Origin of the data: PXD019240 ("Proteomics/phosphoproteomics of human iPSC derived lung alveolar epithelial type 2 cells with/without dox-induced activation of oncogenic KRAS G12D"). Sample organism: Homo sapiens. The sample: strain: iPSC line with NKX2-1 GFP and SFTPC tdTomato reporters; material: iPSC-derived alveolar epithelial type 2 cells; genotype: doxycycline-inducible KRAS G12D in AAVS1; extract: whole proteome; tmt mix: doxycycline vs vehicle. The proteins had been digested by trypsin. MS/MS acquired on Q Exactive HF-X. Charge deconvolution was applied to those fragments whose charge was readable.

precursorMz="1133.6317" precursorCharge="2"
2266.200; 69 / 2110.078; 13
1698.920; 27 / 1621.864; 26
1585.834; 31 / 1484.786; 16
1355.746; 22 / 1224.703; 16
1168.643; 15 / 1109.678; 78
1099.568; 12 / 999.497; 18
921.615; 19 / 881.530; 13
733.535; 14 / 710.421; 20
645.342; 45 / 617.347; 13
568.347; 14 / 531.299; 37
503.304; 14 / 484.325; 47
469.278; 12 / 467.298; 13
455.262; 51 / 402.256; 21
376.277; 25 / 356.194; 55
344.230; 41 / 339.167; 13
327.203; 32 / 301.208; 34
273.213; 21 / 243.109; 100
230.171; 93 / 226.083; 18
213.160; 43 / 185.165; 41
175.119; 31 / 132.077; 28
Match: VINQILTEMDGMSTK[TMT6plex]K[TMT6plex]
Confidence: 99%
Other candidates: -
Modifications: a TMT 6/10/11-plex tag on K15 and a TMT 6/10/11-plex tag on K16 | Formula: C92[13C]8H174N22[15N]2O30S2 | Theoretical neutral mass: 2265.2478 Da | Precursor error: +0.5 ppm | Explained intensity: 47% | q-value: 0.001 | Protein: Transitional endoplasmic reticulum ATPase (VCP, P55072) | Protein's organism: Homo sapiens | Precursor neutral mass: 2265.249 Da
Annotation:
y1 +K[TMT6plex] 376.277
y2 +K[TMT6plex] 733.535
y4 +ST 921.615
y6 +GM 1109.678
y7 +D 1224.703
y8 +M 1355.746
y9 +E 1484.786
y10 +T 1585.834
y11 +L 1698.920
b2 +VI 213.160
b3 +N 327.203
b4 +Q 455.262
b5 +I 568.347
a2 185.165
int(INQ) 356.194
int(INQI) 469.278
whole tag 230.171